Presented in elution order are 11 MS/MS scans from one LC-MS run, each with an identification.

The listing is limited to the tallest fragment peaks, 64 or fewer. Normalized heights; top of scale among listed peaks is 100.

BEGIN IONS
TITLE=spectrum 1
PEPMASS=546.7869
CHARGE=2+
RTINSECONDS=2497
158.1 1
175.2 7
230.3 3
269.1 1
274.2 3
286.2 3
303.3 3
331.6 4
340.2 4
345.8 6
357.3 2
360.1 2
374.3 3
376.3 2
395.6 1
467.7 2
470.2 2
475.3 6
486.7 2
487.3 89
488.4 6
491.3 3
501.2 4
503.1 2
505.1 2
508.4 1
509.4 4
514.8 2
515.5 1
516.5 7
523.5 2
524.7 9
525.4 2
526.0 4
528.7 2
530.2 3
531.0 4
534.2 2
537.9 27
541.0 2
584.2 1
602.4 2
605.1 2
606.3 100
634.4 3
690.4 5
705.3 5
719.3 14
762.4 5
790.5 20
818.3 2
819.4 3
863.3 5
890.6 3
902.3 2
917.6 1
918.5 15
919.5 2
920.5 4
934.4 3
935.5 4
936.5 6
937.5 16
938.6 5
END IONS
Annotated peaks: 175.2 -> y1, 374.3 -> y3, 487.3 -> y4, 762.4 -> y6, 491.3 -> b2, 606.3 -> b3, 719.3 -> b4, 790.5 -> b5, 918.5 -> b6, 286.2 -> y2-17, 537.9 -> prec-18^2, 488.4 -> y4+i, 919.5 -> b6+i
Suggested sequence: [+229.1629]-TC[+57.0215]DIAQR (prob. 99%)
Precursor error: -0.4 ppm
Protein match: Uridine kinase (PAPYR_9417, A0ABQ8UFN3)
Observed mass: 1091.559 Da
Stretches of unproven order: none

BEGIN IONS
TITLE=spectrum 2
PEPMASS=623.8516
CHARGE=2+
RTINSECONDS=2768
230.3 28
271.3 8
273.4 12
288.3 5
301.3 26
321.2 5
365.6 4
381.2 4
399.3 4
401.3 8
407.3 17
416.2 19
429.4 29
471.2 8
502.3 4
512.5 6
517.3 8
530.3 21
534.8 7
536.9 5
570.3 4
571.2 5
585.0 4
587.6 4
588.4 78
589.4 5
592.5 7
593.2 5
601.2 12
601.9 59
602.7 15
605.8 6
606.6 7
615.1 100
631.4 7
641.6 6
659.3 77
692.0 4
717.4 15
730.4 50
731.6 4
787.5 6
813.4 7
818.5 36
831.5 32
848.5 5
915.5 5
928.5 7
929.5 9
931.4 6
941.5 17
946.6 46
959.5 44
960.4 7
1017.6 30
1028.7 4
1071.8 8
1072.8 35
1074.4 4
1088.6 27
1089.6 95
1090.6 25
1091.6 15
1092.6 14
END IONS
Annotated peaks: 288.3 -> y2, 416.2 -> y3, 517.3 -> y4, 588.4 -> y5, 717.4 -> y6, 818.5 -> y7, 946.6 -> y8, 301.3 -> b1, 429.4 -> b2, 530.3 -> b3, 659.3 -> b4, 730.4 -> b5, 831.5 -> b6, 959.5 -> b7, 1072.8 -> b8, 271.3 -> y2-17, 399.3 -> y3-17, 570.3 -> y5-18, 928.5 -> y8-18, 929.5 -> y8-17, 512.5 -> b3-18, 813.4 -> b6-18, 941.5 -> b7-18, 273.4 -> a1, 401.3 -> a2, 502.3 -> a3, 631.4 -> a4, 615.1 -> prec-18^2, 589.4 -> y5+i, 960.4 -> b7+i
Suggested sequence: [+229.1629]-AQTEATQLR (prob. 99%)
Precursor error: +0.5 ppm
Protein match: WASH complex subunit CCDC53 (PAPYR_6348, A0ABQ8UI49)
Observed mass: 1245.689 Da
Stretches of unproven order: none

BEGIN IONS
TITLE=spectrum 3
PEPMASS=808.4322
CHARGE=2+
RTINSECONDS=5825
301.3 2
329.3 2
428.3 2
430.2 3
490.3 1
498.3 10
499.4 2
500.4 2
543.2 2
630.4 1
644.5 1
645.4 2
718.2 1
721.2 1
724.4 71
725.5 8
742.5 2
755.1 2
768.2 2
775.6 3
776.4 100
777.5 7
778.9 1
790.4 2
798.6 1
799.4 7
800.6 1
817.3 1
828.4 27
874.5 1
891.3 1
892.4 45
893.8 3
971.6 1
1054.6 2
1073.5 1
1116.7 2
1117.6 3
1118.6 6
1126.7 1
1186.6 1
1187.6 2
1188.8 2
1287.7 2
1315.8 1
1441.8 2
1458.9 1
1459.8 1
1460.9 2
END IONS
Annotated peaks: 498.3 -> y4, 724.4 -> y6, 430.2 -> b2, 543.2 -> b3, 892.4 -> b6, 1118.6 -> b8, 799.4 -> prec-18^2, 499.4 -> y4+i, 725.5 -> y6+i
Suggested sequence: [+229.1629]-AELSM[+15.9949]DPEPLLR (prob. 99%)
Precursor error: +0.5 ppm
Protein match: Small nuclear ribonucleoprotein component (PAPYR_3939, A0ABQ8UKZ9)
Observed mass: 1614.850 Da
Stretches of unproven order: A1-E2, S4-D6, P7-E8, P9-R12

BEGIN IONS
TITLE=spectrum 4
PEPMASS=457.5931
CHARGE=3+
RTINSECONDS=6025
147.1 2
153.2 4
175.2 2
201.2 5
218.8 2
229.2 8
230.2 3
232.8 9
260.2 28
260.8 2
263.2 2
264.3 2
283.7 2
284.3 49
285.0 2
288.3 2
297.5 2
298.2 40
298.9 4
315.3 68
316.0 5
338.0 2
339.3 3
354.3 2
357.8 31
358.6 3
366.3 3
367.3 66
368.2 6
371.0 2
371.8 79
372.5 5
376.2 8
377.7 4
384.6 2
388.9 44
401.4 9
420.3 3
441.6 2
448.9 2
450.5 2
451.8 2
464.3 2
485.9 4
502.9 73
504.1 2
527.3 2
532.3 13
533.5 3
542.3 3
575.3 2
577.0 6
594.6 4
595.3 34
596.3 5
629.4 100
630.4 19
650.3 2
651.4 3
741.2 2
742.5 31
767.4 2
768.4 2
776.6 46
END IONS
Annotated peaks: 288.3 -> y2, 401.4 -> y3, 201.2 -> y3^2, 532.3 -> y4, 629.4 -> y5, 315.3 -> y5^2, 388.9 -> y6^2, 502.9 -> y8^2, 367.3 -> b1, 464.3 -> b2, 232.8 -> b2^2, 595.3 -> b3, 298.2 -> b3^2, 742.5 -> b4, 371.8 -> b4^2, 420.3 -> b5^2, 485.9 -> b6^2, 542.3 -> b7^2, 339.3 -> a1, 368.2 -> b1+i, 533.5 -> y4+i, 596.3 -> b3+i, 630.4 -> y5+i
Suggested sequence: [+229.1629]-HPMFPMLLR (prob. 99%)
Precursor error: +0.7 ppm
Protein match: Uncharacterized protein (PAPYR_10654, A0ABQ8U5H4)
Observed mass: 1369.757 Da
Stretches of unproven order: L8-R9

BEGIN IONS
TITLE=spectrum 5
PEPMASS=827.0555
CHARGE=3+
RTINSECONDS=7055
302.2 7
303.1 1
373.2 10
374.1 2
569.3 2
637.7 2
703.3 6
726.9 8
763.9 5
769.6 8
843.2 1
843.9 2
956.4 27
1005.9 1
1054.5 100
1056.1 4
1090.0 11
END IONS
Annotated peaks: 843.9 -> y15^2, 956.4 -> y17^2, 637.7 -> y17^3, 1054.5 -> y19^2, 703.3 -> y19^3, 726.9 -> y20^3, 769.6 -> y21^3, 302.2 -> b2, 373.2 -> b3
Suggested sequence: [+42.0106]-MQAPVPQPVEDHGDYWVNAAGR (prob. 90%)
Precursor error: +2.4 ppm
Protein match: Citrate lyase alpha chain (PAPYR_9652, A0ABQ8U7X2)
Observed mass: 2478.145 Da
Stretches of unproven order: P4-V5, P6-Q7, P8-R22

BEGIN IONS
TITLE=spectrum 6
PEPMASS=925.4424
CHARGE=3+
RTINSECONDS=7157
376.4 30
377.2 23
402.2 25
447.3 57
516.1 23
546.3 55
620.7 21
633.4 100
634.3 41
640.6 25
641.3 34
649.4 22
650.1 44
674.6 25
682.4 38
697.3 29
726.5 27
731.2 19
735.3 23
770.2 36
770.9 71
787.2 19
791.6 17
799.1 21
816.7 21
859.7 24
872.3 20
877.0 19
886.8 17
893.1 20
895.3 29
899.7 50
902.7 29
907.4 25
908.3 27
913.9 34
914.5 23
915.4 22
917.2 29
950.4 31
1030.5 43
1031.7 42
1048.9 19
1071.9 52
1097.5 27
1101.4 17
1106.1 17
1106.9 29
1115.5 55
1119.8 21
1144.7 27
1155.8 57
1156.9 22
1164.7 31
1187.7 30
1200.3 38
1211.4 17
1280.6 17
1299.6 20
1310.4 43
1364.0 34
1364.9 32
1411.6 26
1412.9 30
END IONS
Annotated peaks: 376.4 -> y1, 447.3 -> y2, 546.3 -> y3, 633.4 -> y4, 899.7 -> y6, 1030.5 -> y7, 1364.0 -> y10, 682.4 -> y10^2, 402.2 -> b2, 950.4 -> b6, 1097.5 -> b7, 1211.4 -> b8, 1411.6 -> b10, 816.7 -> b12^2, 1071.9 -> b16^2, 1115.5 -> b17^2, 1164.7 -> b18^2, 1200.3 -> b19^2, 1280.6 -> b9-18, 697.3 -> b10-18^2, 1106.1 -> b17-18^2, 634.3 -> y4+i, 1364.9 -> y10+i
Suggested sequence: [+229.1629]-GDNNC[+57.0215]C[+57.0215]FNSIGYLMEHSVAK[+229.1629] (prob. 99%)
Precursor error: +0.9 ppm
Protein match: Ubiquitin thioesterase OTU1 (PAPYR_8426, A0ABQ8UAQ2)
Observed mass: 2773.305 Da
Stretches of unproven order: G1-D2, N3-C6, S9-I10, G11-Y12, E15-H16

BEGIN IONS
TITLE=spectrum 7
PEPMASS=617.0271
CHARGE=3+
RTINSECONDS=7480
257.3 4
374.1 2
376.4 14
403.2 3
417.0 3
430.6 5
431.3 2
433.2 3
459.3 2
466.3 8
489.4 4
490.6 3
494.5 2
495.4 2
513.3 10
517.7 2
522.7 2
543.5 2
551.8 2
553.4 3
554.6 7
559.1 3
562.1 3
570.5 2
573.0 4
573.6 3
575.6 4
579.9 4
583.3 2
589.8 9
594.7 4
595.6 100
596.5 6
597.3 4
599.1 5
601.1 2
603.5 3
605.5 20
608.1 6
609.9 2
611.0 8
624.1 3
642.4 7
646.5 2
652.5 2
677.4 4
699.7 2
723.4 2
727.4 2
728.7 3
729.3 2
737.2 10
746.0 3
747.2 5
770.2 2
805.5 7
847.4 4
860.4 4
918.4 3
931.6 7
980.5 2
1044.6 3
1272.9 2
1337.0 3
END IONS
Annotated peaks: 376.4 -> y1, 513.3 -> y2, 257.3 -> y2^2, 642.4 -> y3, 805.5 -> y4, 918.4 -> y5, 551.8 -> y7^2, 931.6 -> b7, 466.3 -> b7^2, 1044.6 -> b8, 737.2 -> b11^2, 595.6 -> b9-18^2, 459.3 -> a3
Suggested sequence: [+229.1629]-SLGM[+15.9949]LIALYEHK[+229.1629] (prob. 99%)
Precursor error: +0.5 ppm
Protein match: Glucose-6-phosphate isomerase (GPI, A0SNW8)
Observed mass: 1848.059 Da
Stretches of unproven order: S1-L5, I6-A7

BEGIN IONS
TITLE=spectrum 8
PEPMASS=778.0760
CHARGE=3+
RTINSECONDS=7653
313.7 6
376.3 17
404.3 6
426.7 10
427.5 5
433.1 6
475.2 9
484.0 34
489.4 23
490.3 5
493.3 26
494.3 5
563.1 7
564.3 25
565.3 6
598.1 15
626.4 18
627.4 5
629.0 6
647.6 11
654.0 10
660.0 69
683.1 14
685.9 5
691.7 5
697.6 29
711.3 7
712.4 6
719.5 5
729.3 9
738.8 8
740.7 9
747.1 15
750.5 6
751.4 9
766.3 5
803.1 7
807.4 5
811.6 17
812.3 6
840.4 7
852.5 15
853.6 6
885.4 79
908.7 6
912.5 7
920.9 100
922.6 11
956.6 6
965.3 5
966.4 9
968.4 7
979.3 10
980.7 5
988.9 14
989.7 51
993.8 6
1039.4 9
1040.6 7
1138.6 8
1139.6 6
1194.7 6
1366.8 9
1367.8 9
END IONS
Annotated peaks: 376.3 -> y1, 489.4 -> y2, 626.4 -> y3, 313.7 -> y3^2, 852.5 -> y5, 426.7 -> y5^2, 484.0 -> y6^2, 1194.7 -> y8, 598.1 -> y8^2, 647.6 -> y9^2, 683.1 -> y10^2, 747.1 -> y11^2, 811.6 -> y12^2, 885.4 -> y13^2, 920.9 -> y14^2, 988.9 -> y15^2, 660.0 -> y15^3, 697.6 -> y16^3, 493.3 -> b4, 564.3 -> b5, 711.3 -> b6, 840.4 -> b7, 968.4 -> b8, 1039.4 -> b9, 1138.6 -> b10, 1366.8 -> b12, 922.6 -> b16^2, 979.3 -> b17^2, 475.2 -> b4-18, 740.7 -> y17^3 or b13^2, 490.3 -> y2+i, 494.3 -> b4+i, 565.3 -> b5+i, 627.4 -> y3+i, 853.6 -> y5+i, 1139.6 -> b10+i, 1367.8 -> b12+i
Suggested sequence: [+42.0106]-AEIHAFEQAVLDNPEHLK[+229.1629] (prob. 99%)
Precursor error: -0.0 ppm
Protein match: Pre-mRNA-splicing factor SYF1 (PAPYR_5977, A0ABQ8ULS6)
Observed mass: 2331.206 Da
Stretches of unproven order: A1-E2, L11-D12, P14-E15

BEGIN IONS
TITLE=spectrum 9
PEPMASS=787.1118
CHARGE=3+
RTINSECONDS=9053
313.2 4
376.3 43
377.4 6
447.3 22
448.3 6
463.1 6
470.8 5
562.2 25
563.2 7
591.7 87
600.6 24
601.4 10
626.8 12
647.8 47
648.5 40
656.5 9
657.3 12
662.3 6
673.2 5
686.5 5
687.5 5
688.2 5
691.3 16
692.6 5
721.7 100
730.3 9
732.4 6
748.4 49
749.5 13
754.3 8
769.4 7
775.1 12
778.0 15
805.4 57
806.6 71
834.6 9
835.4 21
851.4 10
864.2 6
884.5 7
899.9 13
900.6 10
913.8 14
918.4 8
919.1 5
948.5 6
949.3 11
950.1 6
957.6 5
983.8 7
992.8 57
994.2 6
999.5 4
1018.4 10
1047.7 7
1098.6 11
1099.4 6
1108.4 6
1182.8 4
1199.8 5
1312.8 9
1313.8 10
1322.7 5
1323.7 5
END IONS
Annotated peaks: 376.3 -> y1, 447.3 -> y2, 562.2 -> y3, 691.3 -> y4, 748.4 -> y5, 805.4 -> y6, 918.4 -> y7, 884.5 -> b6, 999.5 -> b7, 1098.6 -> b8, 1199.8 -> b9, 600.6 -> b9^2, 1312.8 -> b10, 657.3 -> b10^2, 721.7 -> b11^2, 778.0 -> b12^2, 806.6 -> b13^2, 835.4 -> b14^2, 899.9 -> b15^2, 992.8 -> b17^2, 591.7 -> b9-18^2, 647.8 -> b10-18^2, 377.4 -> y1+i, 448.3 -> y2+i, 563.2 -> y3+i, 749.5 -> y5+i
Suggested sequence: [+229.1629]-TFLPPVDVTIELGGEDAK[+229.1629] (prob. 99%)
Precursor error: +2.0 ppm
Protein match: N-acetyl-D-glucosamine kinase (PAPYR_4135, A0ABQ8UMP5)
Observed mass: 2358.314 Da
Stretches of unproven order: T1-V6

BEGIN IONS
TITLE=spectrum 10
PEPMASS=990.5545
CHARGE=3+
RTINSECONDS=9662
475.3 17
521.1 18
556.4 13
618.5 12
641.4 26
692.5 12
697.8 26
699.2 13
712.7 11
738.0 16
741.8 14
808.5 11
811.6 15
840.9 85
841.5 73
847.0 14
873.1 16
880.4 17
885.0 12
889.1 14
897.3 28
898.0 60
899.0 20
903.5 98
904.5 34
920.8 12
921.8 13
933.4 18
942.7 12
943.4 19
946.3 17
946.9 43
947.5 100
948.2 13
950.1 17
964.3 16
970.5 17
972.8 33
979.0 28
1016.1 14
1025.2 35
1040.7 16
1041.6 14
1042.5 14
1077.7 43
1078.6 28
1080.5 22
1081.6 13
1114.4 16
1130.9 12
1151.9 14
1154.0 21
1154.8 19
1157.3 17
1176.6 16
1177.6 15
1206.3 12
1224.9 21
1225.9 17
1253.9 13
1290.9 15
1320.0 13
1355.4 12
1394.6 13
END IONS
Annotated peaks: 618.5 -> y6, 903.5 -> y9, 1077.7 -> y11, 1080.5 -> y23^2, 811.6 -> b7, 1040.7 -> b10, 1224.9 -> b12, 741.8 -> b15^2, 840.9 -> b17^2, 898.0 -> b18^2, 947.5 -> b19^2, 1025.2 -> b21-18^2, 1176.6 -> y12 or b24^2, 1253.9 -> b26-18^2 or a13, 904.5 -> y9+i, 1078.6 -> y11+i, 1225.9 -> b12+i
Suggested sequence: [+229.1629]-GAPATAISAAALGLSQALVSSPSTTALASR (prob. 90%)
Precursor error: +0.7 ppm
Protein match: Serine/threonine-protein phosphatase (PAPYR_4344, A0ABQ8UK64)
Observed mass: 2968.642 Da
Stretches of unproven order: G1-I7, S8-A10, A11-L12, G13-S15, Q16-A17, P22-T24, T25-R30

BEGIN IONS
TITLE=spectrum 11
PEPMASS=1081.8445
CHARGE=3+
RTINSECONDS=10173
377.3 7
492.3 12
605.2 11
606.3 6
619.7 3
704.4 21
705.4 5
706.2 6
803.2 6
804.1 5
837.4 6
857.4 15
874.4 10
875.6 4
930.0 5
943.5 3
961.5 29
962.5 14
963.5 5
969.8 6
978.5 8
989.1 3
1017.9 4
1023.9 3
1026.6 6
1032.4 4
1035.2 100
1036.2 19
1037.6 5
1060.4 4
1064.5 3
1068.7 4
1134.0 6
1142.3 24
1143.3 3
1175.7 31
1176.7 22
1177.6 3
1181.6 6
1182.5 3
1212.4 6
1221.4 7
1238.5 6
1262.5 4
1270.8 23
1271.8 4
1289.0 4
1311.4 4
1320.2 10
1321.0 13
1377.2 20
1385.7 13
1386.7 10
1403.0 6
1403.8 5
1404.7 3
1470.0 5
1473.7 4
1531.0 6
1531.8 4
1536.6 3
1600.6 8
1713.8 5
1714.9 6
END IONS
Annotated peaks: 377.3 -> y3, 492.3 -> y4, 605.2 -> y5, 704.4 -> y6, 874.4 -> y8, 961.5 -> y9, 1175.7 -> y11, 930.0 -> y17^2, 706.2 -> b4, 837.4 -> b5, 1181.6 -> b8, 1238.5 -> b9, 1600.6 -> b12, 1713.8 -> b13, 857.4 -> b13^2, 978.5 -> b15^2, 1035.2 -> b16^2, 1142.3 -> b18^2, 1270.8 -> b21^2, 1320.2 -> b22^2, 943.5 -> y9-18, 1385.7 -> y13-17 or b10, 606.3 -> y5+i, 705.4 -> y6+i, 875.6 -> y8+i, 962.5 -> y9+i, 1176.7 -> y11+i, 1182.5 -> b8+i
Suggested sequence: [+229.1629]-MTEDMNDDGFSQIQNIDVSAVVIDAMR (prob. 99%)
Precursor error: +0.6 ppm
Protein match: Methyltransferase type 11 domain-containing protein (PAPYR_6439, A0ABQ8UF84)
Observed mass: 3242.512 Da
Stretches of unproven order: M1-D4, N6-D8, S11-Q12, Q14-N15, D17-V18, A20-V21, A25-R27

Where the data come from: Organism of origin: Paratrimastix pyriformis. The sample: material: cells; tmt channels: differential centrifugation subcellular fractions (LOPIT). Digestion was done with trypsin. Acquisition: CID on Orbitrap Fusion. Fragment masses are of low resolution, good to about 0.5 m/z.